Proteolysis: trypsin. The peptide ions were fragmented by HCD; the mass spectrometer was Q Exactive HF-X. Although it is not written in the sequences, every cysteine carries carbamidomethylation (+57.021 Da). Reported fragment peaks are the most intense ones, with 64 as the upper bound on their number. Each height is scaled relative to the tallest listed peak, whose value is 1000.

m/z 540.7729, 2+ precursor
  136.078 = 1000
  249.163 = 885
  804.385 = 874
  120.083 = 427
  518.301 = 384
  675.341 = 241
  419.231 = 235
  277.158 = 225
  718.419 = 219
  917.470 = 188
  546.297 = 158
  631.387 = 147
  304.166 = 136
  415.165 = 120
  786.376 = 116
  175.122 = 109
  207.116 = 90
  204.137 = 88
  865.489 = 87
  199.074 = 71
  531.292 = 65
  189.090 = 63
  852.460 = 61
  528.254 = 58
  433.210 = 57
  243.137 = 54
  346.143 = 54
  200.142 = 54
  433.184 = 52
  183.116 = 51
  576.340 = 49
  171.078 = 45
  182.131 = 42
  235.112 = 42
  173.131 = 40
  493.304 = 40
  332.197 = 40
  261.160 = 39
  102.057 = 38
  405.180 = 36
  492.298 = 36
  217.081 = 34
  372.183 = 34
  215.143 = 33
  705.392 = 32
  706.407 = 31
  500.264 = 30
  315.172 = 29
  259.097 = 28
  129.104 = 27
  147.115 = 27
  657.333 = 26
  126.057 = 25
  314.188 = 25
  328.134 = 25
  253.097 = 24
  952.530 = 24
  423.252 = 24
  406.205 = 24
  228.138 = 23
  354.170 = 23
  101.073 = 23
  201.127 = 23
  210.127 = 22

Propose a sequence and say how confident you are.
1. YLEELEER, almost certain, 99%

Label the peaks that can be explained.
  102.057 E immonium
  136.078 Y immonium
  175.122 y1
  215.143 int(LE-CO)
  243.137 int(LE)
  249.163 a2
  259.097 int(EE)
  277.158 b2
  304.166 y2
  354.170 int(LEE-H2O)
  372.183 int(LEE)
  406.205 b3
  433.210 y3
  546.297 y4
  657.333 y5-H2O
  675.341 y5
  786.376 y6-H2O
  804.385 y6
  917.470 y7
Probably mixed in: ESFSIVSQGK [z=2] - y1 147.115, y2 204.137, y3 332.197, y4 419.231, y5 518.301, y6 631.387, y7 718.419, y8 865.489, y9 952.530